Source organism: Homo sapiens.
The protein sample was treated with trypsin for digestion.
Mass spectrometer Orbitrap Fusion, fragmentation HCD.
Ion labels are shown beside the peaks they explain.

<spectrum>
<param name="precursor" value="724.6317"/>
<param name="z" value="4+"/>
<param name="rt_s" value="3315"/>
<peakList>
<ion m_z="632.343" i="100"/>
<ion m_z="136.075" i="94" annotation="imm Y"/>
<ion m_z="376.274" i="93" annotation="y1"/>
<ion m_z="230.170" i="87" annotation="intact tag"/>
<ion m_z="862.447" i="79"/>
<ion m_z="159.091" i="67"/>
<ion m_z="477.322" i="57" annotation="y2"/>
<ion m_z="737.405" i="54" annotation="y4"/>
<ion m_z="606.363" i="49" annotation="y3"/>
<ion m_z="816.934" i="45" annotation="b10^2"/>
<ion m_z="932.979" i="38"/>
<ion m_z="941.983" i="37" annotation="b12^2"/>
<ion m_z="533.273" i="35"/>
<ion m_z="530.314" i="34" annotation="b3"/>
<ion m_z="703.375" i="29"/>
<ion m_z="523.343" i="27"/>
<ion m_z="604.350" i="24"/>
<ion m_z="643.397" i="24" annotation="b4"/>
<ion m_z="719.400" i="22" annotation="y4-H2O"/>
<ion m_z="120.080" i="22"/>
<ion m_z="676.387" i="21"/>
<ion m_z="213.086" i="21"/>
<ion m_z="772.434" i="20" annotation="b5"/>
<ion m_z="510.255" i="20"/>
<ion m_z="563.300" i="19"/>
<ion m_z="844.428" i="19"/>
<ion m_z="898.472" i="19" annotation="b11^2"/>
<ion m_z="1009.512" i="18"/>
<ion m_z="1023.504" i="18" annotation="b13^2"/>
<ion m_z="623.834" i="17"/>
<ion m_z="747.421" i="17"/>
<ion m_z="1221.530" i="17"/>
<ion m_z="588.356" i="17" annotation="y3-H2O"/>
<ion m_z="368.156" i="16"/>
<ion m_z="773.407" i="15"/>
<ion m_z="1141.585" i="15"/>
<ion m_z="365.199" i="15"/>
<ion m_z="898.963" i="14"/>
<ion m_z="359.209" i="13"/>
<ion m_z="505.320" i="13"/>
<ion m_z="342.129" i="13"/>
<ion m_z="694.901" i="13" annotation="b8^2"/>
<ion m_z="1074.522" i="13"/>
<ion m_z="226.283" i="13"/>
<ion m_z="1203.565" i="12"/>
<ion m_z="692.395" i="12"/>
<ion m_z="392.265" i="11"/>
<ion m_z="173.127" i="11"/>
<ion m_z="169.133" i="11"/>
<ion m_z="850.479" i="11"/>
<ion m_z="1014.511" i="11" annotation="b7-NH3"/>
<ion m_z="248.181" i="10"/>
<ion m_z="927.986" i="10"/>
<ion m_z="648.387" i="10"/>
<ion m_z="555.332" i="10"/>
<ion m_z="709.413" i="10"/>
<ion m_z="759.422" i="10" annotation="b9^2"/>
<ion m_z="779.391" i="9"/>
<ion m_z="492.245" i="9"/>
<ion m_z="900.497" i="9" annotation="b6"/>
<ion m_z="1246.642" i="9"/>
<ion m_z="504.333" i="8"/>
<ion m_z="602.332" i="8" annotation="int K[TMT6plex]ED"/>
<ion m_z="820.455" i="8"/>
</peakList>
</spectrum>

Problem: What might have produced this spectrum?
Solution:
1. [TMT6plex]-ATQLEQMK[TMT6plex]EDYSYIMETK[TMT6plex] [99%]

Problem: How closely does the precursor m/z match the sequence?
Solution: The theoretical value, m/z 724.6326, yields a relative error of -1.3 ppm.

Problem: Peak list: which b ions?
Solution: b3, b4, b5, b6, b8, b9, b10, b11, b12 and b13.

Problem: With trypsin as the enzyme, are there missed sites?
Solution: Missed sites: 1, after K8.

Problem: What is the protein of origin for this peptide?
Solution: Structural maintenance of chromosomes protein 6 (SMC6, Q96SB8), residues 213 to 230.